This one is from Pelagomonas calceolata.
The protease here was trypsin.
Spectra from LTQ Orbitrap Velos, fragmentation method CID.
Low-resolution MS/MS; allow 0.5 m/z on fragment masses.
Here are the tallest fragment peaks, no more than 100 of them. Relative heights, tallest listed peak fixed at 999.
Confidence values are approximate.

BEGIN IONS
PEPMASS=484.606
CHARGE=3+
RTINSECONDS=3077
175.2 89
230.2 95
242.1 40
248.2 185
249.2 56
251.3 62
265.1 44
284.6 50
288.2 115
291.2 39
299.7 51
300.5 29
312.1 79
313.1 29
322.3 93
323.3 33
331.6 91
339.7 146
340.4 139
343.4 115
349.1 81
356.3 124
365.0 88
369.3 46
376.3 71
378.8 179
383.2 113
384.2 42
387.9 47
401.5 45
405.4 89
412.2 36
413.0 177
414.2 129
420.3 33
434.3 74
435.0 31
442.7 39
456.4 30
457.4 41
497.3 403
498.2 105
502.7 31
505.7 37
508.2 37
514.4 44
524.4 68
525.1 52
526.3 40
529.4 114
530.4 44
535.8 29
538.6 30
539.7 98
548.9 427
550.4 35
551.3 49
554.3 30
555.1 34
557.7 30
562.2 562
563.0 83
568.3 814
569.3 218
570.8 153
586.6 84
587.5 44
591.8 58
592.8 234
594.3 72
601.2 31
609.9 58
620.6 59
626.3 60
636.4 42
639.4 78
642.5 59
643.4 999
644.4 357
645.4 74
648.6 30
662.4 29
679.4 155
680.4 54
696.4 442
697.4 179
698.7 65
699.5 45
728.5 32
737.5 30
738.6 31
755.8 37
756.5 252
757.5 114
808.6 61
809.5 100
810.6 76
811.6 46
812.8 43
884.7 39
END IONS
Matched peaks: 175.2 y1 +R | 383.2 y3 +AH | 497.3 y4 +N | 568.3 y5 +A | 696.4 y6 +Q | 349.1 y6²⁺ | 809.5 y7 +I | 405.4 y7²⁺ | 343.4 b1 +[+229.1629]-L | 529.4 b2 +W | 643.4 b3 +N | 756.5 b4 +I | 884.7 b5 +Q | 570.8 b8²⁺ +ANA | 679.4 y6-NH3 | 626.3 b3-NH3 | 384.2 y3 iso1 | 498.2 y4 iso1 | 530.4 b2 iso1 | 569.3 y5 iso1 | 644.4 b3 iso1 | 680.4 y6-NH3 iso1 | 697.4 y6 iso1 | 757.5 b4 iso1
Best match: [+229.1629]-LWNIQANAHR [confident, 99%]
Modifications: a TMT 6/10/11-plex tag on the N-terminus | Calculated monoisotopic mass: 1450.7996 Da | Explained intensity: 47% | Cleavages seen: 9 of 9 | Observed mass: 1450.796 Da